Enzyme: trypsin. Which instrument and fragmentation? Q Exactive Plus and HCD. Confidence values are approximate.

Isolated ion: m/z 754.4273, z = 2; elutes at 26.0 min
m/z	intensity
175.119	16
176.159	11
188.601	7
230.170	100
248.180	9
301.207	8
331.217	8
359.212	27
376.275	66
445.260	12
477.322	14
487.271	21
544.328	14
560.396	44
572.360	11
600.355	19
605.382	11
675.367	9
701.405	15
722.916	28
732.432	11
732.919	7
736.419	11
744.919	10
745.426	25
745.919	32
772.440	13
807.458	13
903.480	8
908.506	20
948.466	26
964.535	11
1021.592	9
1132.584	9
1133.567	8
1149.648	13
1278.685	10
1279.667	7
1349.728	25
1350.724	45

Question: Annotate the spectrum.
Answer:
230.17,whole tag
331.22,a1
359.21,b1
376.28,y1
477.32,y2
487.27,b2
572.36,a3
600.36,b3
605.38,y3
701.41,b4
736.42,y4
745.43,p-H2O^2+
745.92,p-NH3^2+
772.44,b5
807.46,y5
903.48,b6
908.51,y6
1021.59,y7
1132.58,b8
1149.65,y8

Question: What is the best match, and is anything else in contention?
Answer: (+229.16)-EQLTAMQTK(+229.16) [90%]

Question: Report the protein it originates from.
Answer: OmpH family outer membrane protein (E8L03_09855, A0ABX6NF63), residues 126 to 134; it is shared, with other genes numbering 1.